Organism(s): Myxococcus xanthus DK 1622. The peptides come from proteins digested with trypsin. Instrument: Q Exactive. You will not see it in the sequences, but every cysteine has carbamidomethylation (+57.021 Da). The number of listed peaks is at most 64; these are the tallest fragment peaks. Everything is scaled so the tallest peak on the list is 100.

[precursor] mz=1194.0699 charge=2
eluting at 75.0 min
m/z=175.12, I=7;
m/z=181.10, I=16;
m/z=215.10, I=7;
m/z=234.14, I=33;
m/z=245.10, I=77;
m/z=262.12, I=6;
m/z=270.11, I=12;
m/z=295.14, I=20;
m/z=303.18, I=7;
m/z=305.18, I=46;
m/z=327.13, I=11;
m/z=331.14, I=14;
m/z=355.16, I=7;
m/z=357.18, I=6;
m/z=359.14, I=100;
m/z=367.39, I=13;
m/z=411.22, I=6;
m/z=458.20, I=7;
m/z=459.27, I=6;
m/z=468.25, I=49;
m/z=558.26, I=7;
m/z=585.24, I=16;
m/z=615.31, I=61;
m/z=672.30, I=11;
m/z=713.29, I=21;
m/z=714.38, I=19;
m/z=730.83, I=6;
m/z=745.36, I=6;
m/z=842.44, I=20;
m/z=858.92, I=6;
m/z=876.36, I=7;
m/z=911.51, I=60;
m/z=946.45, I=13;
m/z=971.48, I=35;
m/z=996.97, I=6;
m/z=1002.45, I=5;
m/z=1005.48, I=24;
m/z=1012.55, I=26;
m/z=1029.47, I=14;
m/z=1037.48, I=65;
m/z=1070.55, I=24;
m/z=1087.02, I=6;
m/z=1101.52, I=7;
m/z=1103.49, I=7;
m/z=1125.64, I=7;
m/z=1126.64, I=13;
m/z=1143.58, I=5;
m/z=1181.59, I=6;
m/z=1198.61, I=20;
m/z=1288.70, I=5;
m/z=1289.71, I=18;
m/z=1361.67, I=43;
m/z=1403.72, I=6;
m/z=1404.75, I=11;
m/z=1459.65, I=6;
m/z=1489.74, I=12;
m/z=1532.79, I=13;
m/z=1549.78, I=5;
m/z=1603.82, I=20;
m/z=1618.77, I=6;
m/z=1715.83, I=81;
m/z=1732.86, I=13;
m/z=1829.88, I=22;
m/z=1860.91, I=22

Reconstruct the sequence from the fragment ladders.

Precursor m/z 1194.0699 at 2+ works out to 2386.125 Da neutral mass.

From a start of water plus a proton (19.018), the y ions read from the C-terminal end:
y2 234.14: +215.12 = possibly K + S
y3 305.18: +71.04 = A
y4 468.25: +163.07 = Y
y5 615.31: +147.06 = F
y6 714.38: +99.07 = V
y7 842.44: +128.06 = Q
y8 971.48: +129.04 = E
y9 1070.55: +99.07 = V
y10 1198.61: +128.06 = Q
y11 1361.67: +163.06 = Y
y12 1489.74: +128.07 = Q
y13 1618.77: +129.03 = E
y14 1715.83: +97.06 = P
y15 1829.88: +114.05 = N
From the final y ion to the whole peptide (MH+): 557.25 = residues not identified by this step

Take a proton (1.007) as the start and read the b series from the N-terminus:
b2 215.10: +214.09 = possibly D + V
b4 411.22: +196.12 = possibly P + V
b5 558.26: +147.04 = M(+15.99)
b6 672.30: +114.04 = N

Sequence with mass gaps: [214.09][196.12]M[+15.9949]NPEQYQVEQVFYA[215.12].

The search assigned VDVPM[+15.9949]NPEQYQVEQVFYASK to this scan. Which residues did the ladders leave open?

214.09 Da is VD, whose residues add up to 214.095.
196.12 Da is VP, whose residues add up to 196.121.
215.12 Da is SK, whose residues add up to 215.127.
The peptide's calculated mass is 2386.115 Da.

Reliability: near certain
Fragment ions:
mz,ion
359.14,PM[+15.9949]N internal
1715.83,y14
245.10,PM[+15.9949] internal
1037.48,y17++
615.31,y5
468.25,y4
305.18,y3
1361.67,y11
971.48,y8
234.14,y2
1070.55,y9
1005.48,y17-CH4SO++
1829.88,y15
713.29,PM[+15.9949]NPEQ internal
1198.61,y10
842.44,y7
714.38,y6
585.24,PM[+15.9949]NPE internal
1489.74,y12
672.30,b6
355.16,PEQ internal
558.26,b5
458.20,VPM[+15.9949]N internal
215.10,b2
357.18,QVE internal
411.22,b4
1618.77,y13
1181.59,y10-NH3
1087.02,y18++